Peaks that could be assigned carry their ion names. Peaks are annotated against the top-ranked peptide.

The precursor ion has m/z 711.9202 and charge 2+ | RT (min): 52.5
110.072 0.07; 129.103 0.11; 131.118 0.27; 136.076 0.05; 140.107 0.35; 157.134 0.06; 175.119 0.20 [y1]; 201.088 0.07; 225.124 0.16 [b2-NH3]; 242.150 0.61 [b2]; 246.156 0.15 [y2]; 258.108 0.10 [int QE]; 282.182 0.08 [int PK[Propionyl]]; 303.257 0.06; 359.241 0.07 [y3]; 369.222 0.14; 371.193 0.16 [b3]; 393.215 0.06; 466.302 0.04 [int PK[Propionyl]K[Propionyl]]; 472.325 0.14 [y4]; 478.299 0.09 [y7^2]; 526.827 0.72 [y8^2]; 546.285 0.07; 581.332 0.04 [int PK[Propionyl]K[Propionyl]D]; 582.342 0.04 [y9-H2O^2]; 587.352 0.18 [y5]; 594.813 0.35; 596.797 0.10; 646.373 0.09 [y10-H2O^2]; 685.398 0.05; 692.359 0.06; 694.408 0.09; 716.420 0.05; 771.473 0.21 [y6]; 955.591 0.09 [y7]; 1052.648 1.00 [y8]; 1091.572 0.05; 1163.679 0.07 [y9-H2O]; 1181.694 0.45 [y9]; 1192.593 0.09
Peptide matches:
* LQEPK[Propionyl]K[Propionyl]DLIAR (0.90)
Mods: propionylation on K5 and propionylation on K6; Elemental formula: C64H111N17O19; Theoretical neutral mass: 1421.8242 Da; Mass error: +1.1 ppm; Bonds covered: 9 of 10; Source protein: Phosphorylated adapter RNA export protein (PHAX, Q9H814); Position in protein: 238-248; Organism: Homo sapiens

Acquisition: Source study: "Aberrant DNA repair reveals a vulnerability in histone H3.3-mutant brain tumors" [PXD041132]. Origin (species): Homo sapiens. Experimental condition: strain: U2OS; material: cells (histone gel bands from total extract). For digestion, trypsin was used. Fragment spectra were generated by HCD and measured on Q Exactive HF.